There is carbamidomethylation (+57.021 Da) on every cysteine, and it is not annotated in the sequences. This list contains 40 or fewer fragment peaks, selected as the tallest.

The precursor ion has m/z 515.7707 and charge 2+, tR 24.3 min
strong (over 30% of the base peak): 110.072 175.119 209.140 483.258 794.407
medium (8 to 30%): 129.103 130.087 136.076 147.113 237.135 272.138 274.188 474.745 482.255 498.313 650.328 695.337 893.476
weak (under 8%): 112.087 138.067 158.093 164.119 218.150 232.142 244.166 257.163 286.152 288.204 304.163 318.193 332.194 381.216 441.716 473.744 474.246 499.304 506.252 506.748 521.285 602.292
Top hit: HVVGQEYAK
Assignment confidence: secure, 99%
Modifications: none | Precursor mass error: +2.4 ppm | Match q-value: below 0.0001
Peak identities: y1 = 147.113, y2 = 218.150, y3 = 381.216, y6 = 695.337, y7 = 794.407, y8 = 893.476, b2 = 237.135, b5 = 521.285, b6 = 650.328, y1-H2O = 129.103, y1-NH3 = 130.087, b3-H2O = 318.193, a2 = 209.140, H immonium = 110.072, Y immonium = 136.076

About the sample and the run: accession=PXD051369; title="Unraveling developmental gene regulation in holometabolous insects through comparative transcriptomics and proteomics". The sample was taken from Bombyx mori. Experimental condition: material: whole animal; time: pupa, day 3 post-pupation; stage: pupa. Proteins were proteolysed with trypsin. Data were collected with HCD fragmentation on Orbitrap Exploris 480.